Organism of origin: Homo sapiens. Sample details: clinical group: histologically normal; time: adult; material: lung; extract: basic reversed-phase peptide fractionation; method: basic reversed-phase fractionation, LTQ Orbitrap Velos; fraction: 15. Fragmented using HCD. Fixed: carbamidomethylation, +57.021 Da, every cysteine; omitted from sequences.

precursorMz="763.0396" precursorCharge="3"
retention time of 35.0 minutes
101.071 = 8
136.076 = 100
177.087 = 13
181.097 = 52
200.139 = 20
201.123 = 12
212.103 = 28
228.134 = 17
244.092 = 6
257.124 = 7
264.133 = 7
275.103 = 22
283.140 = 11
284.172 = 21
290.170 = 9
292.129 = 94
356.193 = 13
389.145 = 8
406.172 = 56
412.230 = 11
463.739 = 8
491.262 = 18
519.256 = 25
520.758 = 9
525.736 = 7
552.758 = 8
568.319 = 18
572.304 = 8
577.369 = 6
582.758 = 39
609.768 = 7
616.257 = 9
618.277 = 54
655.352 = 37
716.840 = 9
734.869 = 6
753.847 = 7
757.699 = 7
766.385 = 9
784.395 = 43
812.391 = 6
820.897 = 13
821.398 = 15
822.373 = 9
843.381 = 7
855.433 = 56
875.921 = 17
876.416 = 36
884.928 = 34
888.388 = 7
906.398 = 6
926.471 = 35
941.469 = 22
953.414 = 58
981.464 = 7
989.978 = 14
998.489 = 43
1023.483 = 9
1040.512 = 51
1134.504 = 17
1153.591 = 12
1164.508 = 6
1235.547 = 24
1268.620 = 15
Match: YQNIQDGSLDLNAAESGVQHK [near certain, 99%]
Modified residues: none
Calculated monoisotopic mass: 2286.0877 Da
Error: +4.1 ppm
Peaks accounted for: Imm-Q (101.071), Imm-Y (136.076), int(NI-CO) (200.139), int(SL) (201.123), int(NI) (228.134), int(QD) (244.092), int(NAA) (257.124), a2 (264.133), b2-NH3 (275.103), y2 (284.172), b2 (292.129), int(QNI) (356.193), b3-NH3 (389.145), b3 (406.172), y3 (412.230), y9++ (463.739), a4 (491.262), b4 (519.256), y10++ (520.758), y5 (568.319), y6 (655.352), y14++ (734.869), y7-H2O (766.385), y7 (784.395), y16-NH3++ (812.391), y16++ (820.897), y16++ 13C (821.398), y8 (855.433), y17-H2O++ (875.921), y17-NH3++ (876.416), y17++ (884.928), b8-H2O (888.388), b8 (906.398), y9 (926.471), y18++ (941.469), y19-NH3++ (989.978), y19++ (998.489), y10-NH3 (1023.483), y10 (1040.512), b10 (1134.504), y11 (1153.591), y12 (1268.620)